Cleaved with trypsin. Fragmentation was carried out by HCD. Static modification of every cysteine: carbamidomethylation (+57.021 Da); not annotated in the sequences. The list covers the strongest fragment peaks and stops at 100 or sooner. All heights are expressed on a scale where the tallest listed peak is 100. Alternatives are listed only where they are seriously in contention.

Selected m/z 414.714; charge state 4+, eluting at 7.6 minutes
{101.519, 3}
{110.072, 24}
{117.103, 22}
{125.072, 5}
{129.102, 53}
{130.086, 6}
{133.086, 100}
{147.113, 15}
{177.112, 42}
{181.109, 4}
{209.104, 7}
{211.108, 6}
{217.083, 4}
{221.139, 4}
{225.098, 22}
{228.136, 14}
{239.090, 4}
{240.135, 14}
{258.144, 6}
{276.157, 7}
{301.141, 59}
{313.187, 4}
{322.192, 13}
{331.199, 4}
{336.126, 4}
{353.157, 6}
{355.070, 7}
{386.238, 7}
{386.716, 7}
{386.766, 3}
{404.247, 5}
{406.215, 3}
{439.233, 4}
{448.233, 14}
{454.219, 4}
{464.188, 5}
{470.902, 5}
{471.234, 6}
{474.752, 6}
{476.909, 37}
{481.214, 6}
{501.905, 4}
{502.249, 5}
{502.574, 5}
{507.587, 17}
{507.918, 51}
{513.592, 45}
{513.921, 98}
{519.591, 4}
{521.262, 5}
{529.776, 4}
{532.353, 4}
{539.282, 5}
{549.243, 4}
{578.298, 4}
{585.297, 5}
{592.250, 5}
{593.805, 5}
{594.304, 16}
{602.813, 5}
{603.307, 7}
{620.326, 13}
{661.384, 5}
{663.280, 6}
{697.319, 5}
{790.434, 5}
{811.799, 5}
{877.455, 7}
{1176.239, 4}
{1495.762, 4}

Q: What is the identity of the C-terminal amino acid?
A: The residue is lysine (K).

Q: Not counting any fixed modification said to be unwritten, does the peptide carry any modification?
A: None to report.

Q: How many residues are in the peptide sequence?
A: Residue count: 14.

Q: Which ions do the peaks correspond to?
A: 147.113 = y1 +K, 276.157 = y2 +E, 404.247 = y3 +K, 532.353 = y4 +K, 661.384 = y5 +E, 331.199 = y5 2+, 790.434 = y6 +E, 877.455 = y7 +S, 439.233 = y7 2+, 474.752 = y8 2+ +A, 602.813 = y10 2+ +QQ, 476.909 = y12 3+ +SH, 519.591 = y13 3+ +Q, 228.136 = b2 +VQ, 129.102 = y1-H2O, 130.086 = y1-NH3, 258.144 = y2-H2O, 386.238 = y3-H2O, 322.192 = y5-H2O 2+, 386.716 = y6-H2O 2+, 529.776 = y9-H2O 2+, 593.805 = y10-H2O 2+, 594.304 = y10-NH3 2+, 211.108 = b2-NH3, 353.157 = internal QSH, 481.214 = internal QSHQ, 110.072 = immonium H

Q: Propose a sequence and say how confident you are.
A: VQSHQQASEEKKEK
Reliability: 99%

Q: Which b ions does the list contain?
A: b2.

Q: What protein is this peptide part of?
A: Mitotic checkpoint serine/threonine-protein kinase BUB1 beta (BUB1B, O60566), residues 382 to 395.